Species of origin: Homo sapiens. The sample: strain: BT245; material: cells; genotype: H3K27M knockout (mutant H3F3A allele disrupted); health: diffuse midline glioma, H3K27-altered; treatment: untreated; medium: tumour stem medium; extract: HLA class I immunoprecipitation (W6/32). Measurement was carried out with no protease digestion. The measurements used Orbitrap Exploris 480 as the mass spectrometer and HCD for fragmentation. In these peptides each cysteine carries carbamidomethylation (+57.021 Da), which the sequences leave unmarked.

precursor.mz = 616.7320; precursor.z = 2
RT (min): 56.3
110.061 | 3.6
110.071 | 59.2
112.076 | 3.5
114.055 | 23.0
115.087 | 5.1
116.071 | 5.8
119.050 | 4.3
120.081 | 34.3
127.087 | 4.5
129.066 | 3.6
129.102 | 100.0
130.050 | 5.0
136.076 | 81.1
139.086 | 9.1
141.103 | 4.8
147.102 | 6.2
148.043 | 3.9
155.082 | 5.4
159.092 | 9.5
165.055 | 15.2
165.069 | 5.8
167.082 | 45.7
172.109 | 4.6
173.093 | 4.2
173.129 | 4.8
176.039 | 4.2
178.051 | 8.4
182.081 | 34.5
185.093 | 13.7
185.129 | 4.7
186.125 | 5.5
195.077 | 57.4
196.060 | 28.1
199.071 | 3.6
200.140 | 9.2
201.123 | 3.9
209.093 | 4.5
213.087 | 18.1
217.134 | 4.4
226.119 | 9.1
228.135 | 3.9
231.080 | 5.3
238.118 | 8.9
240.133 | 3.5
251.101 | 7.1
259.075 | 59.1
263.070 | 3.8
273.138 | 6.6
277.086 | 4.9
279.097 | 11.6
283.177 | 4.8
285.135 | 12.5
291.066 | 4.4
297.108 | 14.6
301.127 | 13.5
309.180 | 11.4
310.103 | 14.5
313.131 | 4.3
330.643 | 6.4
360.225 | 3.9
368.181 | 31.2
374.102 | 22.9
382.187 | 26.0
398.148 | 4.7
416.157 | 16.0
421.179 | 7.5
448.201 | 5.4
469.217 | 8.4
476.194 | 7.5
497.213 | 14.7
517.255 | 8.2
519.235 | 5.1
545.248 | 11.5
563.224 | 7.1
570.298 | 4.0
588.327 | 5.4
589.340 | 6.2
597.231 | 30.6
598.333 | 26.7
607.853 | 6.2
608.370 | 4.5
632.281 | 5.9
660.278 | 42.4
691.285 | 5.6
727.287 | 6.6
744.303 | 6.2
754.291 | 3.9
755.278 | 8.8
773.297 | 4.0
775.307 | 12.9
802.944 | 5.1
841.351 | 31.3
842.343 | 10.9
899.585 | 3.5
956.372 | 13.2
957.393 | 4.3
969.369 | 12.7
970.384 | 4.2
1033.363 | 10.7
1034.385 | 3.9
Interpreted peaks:
y_1	182.081
y_2	297.108
y_4	597.231
y_5	744.303
y_6	841.351
y_6++	421.179
y_7	956.372
b_2	277.086
b_6	773.297
y_2-H2O	279.097
b_2-CH4SO	213.087
b_2-H2O	259.075
b_3-H2O	374.102
b_6-H2O	755.278
b_8-H2O	1033.363
internal PFH	382.187
internal HYD	416.157
internal FHY	448.201
internal DPFH	497.213
internal PFHY	545.248
internal FHYD	563.224
internal PFHYD	660.278
H immonium	110.071
F immonium	120.081
Y immonium	136.076
What it could be:
* EM(ox)DPFHYDY - very high
Mods: oxidation on M2
Formula: C56H69N11O19S
Monoisotopic mass: 1231.4492 Da
Explained intensity: 44%
Bonds covered: 7 of 8
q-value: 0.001
Protein: FXYD domain-containing ion transport regulator 6 (FXYD6, Q9H0Q3)
Precursor neutral mass: 1231.449 Da